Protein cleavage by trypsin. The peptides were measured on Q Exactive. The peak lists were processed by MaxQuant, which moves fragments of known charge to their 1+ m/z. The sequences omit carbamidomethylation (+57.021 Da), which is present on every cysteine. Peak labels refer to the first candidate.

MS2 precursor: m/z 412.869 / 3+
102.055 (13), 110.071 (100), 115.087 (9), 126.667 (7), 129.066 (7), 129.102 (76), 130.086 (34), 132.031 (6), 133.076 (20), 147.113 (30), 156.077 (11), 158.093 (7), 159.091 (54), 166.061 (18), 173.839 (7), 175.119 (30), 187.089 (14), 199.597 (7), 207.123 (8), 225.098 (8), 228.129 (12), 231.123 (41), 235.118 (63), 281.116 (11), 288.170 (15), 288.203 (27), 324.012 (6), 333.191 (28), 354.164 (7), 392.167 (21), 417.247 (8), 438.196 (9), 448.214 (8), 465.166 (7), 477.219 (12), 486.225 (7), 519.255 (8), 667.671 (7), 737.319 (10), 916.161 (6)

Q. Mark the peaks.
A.
ion	m/z
y1 +K	147.113
y2 +W	333.191
y4 +GE	519.255
y8 2+	486.225
y1-H2O	129.102
y1-NH3	130.086
y8-H2O 2+	477.219
E immonium	102.055
H immonium	110.071
W immonium	159.091

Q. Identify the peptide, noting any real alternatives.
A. KHPHSMGEWK
Match probability: 0.99

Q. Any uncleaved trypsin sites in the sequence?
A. Count: 1. Location: after K1.

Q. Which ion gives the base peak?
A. The m/z 110.071 peak is H immonium, meaning the immonium ion of histidine.